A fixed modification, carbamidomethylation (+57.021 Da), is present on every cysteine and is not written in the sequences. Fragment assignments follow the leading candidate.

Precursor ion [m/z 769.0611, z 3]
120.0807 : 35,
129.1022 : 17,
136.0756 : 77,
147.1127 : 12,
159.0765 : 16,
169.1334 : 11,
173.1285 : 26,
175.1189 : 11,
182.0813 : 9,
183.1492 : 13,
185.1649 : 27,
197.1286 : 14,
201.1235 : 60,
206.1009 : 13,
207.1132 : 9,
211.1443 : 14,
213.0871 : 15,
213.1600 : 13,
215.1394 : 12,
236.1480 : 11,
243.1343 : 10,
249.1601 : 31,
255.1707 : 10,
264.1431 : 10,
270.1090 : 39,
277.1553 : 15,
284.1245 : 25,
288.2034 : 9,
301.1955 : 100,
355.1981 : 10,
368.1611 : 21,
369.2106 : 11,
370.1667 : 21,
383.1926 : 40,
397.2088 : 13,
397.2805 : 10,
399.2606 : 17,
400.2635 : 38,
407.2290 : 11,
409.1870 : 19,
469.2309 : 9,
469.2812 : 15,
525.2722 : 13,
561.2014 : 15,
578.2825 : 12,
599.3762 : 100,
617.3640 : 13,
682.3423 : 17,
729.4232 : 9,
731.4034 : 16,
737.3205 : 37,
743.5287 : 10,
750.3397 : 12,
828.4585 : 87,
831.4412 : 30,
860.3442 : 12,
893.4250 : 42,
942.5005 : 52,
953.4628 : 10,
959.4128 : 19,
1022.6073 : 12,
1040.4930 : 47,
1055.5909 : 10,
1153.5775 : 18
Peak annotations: 828.4585 is y7; 136.0756 is imm Y; 942.5005 is y8; 249.1601 is a2; 682.3423 is internal PLIQDD; 731.4034 is y6; 277.1553 is b2; 617.3640 is y5; 175.1189 is y1; 1055.5909 is y9; 288.2034 is y2; 729.4232 is b6
Call: LYEPLIQDDYINPNSLEIR
Certainty: 99%
Matched intensity: 23%; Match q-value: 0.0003; Measured neutral mass: 2304.161 Da; Residues the ladder does not order: L1-Y2, E3-I6, Q7-Y10, S15-E17

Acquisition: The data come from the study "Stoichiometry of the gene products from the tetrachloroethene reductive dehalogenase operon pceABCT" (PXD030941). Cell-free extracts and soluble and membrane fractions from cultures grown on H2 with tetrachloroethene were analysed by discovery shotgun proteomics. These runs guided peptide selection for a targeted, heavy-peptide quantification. Proteolysis was carried out with trypsin. Acquisition was done on Orbitrap Exploris 480.